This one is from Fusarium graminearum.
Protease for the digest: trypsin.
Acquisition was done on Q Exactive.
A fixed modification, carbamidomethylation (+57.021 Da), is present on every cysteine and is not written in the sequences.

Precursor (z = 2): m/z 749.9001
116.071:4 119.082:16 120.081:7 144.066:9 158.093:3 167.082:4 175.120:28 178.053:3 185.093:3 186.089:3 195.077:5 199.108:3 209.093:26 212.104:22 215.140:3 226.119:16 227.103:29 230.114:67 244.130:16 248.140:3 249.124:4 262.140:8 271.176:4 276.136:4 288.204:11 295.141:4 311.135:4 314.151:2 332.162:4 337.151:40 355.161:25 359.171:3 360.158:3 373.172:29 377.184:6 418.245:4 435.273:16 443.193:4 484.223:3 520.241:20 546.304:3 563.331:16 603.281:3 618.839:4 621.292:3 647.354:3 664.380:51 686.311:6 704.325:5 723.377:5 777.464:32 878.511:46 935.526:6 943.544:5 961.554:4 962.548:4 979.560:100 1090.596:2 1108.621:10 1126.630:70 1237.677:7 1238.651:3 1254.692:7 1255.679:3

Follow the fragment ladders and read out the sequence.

The precursor at m/z 749.9001 with charge 2+ has a neutral mass of 1497.786 Da.

y ions: C-terminus first, starting mass water plus a proton (19.018):
y1 175.120: +156.102 = R
y2 288.204: +113.084 = L/I
y3 435.273: +147.069 = F
y4 563.331: +128.058 = Q
y5 664.380: +101.049 = T
y6 777.464: +113.084 = L/I
y7 878.511: +101.047 = T
y8 979.560: +101.049 = T
y9 1126.630: +147.070 = F
y10 1254.692: +128.062 = Q
Taking the last y ion from MH+ leaves 244.10 = a gap that fits M(+15.99) + P (order open)

b ions in order from the N-terminus, measured from a proton (1.007):
b1 144.066: +143.059 = T with the terminal +42.01
b3 373.172: +229.106 = a gap that fits Q + T (order open)
b4 520.241: +147.069 = F
b5 621.292: +101.051 = T

From b 144.066, y 1254.692 and the neutral mass: 101.04 = T

(ac)-TTQFTTLTQFLR, calculated mass 1497.783 Da, is the peptide that was matched. The masses do not tell L from I, so that choice is not read from the ladders.

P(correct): 99%
Matched peaks: 175.120 (y(1)); 288.204 (y(2)); 435.273 (y(3)); 563.331 (y(4)); 664.380 (y(5)); 777.464 (y(6)); 878.511 (y(7)); 979.560 (y(8)); 1126.630 (y(9)); 1254.692 (y(10)); 144.066 (b(1)); 373.172 (b(3)); 520.241 (b(4)); 621.292 (b(5)); 158.093 (y(1)-NH3); 271.176 (y(2)-NH3); 418.245 (y(3)-NH3); 546.304 (y(4)-NH3); 647.354 (y(5)-NH3); 961.554 (y(8)-H2O); 1108.621 (y(9)-H2O); 618.839 (y(10)-H2O(2+)); 227.103 (b(2)-H2O); 355.161 (b(3)-H2O); 603.281 (b(5)-H2O); 704.325 (b(6)-H2O); 116.071 (a(1)); 212.104 (int TQ-H2O); 215.140 (int TL); 230.114 (int TQ); 248.140 (int QF-CO); 249.124 (int FT); 276.136 (int QF); 359.171 (int TQF-H2O); 377.184 (int TQF); 120.081 (immonium F)